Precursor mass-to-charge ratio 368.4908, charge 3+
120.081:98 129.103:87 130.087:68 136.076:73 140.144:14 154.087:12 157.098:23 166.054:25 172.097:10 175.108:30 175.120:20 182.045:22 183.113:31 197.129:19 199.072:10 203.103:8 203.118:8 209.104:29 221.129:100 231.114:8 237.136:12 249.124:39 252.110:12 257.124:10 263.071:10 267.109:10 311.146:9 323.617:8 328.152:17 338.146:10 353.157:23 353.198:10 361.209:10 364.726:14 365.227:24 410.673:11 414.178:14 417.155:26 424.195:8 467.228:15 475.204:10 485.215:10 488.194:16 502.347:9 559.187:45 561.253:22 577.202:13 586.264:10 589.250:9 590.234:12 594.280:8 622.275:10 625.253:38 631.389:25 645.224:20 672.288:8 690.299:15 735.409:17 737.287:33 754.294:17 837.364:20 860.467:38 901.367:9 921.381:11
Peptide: TTFEHAHNM(ox) 0.99
Mods: oxidation on M9; Elemental formula: C46H66N14O16S; Calculated monoisotopic mass: 1102.4502 Da; Error: +0.3 ppm; Bond coverage: 6 of 8; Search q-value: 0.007; Protein match: Elongation factor 2 (EEF2, P13639); Residues: 486-494; Protein's organism: Homo sapiens; Order taken from the database: H7-N8
Fragment ions: y1 (166.054), y3 (417.155), y4 (488.194), y5 (625.253), y6 (754.294), y7 (901.367), b2 (203.103), y2-NH3 (263.071), y3-CH4SO (353.157), y4-CH4SO (424.195), y5-CH4SO (561.253), y6-CH4SO (690.299), y7-CH4SO (837.364), b8-NH3 (921.381), a2 (175.108), int EHA (338.146), int FEH (414.178), int EHAH (475.204), int FEHA (485.215), immonium F (120.081)

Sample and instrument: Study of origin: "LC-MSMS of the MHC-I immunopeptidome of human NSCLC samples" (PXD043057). Taxon: Homo sapiens. Experimental condition: material: lung tumor tissue; clinical group: non-small cell lung carcinoma; extract: MHC class I immunoprecipitation (W6/32), eluted peptides. Prep note: protease digestion skipped. The data come from orbitrap.